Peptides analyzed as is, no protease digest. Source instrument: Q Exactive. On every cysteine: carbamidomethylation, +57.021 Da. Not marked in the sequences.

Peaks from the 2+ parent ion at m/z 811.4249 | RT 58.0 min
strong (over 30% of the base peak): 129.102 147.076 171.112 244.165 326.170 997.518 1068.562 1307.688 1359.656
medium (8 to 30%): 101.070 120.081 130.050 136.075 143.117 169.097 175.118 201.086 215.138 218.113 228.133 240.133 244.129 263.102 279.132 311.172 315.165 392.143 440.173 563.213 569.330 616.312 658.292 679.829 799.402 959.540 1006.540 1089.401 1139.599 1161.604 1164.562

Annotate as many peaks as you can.
147.076 y1 | 218.113 y2 | 616.312 y6 | 997.518 y9 | 1068.562 y10 | 1139.599 y11 | 1307.688 y13 | 171.112 b2 | 228.133 b3 | 315.165 b4 | 1006.540 b11 | 130.050 y1-NH3 | 201.086 y2-NH3 | 143.117 a2 | 169.097 internal PA | 240.133 internal PAA | 244.129 internal VGS | 311.172 internal PAAA | 101.070 Q immonium

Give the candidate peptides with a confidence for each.
* AVGSPAAAPRQPGLMAQ (99%)

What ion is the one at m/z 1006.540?
mz=1006.540; ion=b11; description=the first 11 residues (AVGSPAAAPRQ), charge 1+

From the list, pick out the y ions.
y1, y2, y6, y9, y10, y11 and y13.

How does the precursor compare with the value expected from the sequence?
The calculated m/z is 811.4276, so the error is -3.3 ppm.

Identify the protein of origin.
Coiled-coil-helix-coiled-coil-helix domain-containing protein 2 (Chchd2, Q9D1L0), residues 42 to 58 (shared; other genes: 1).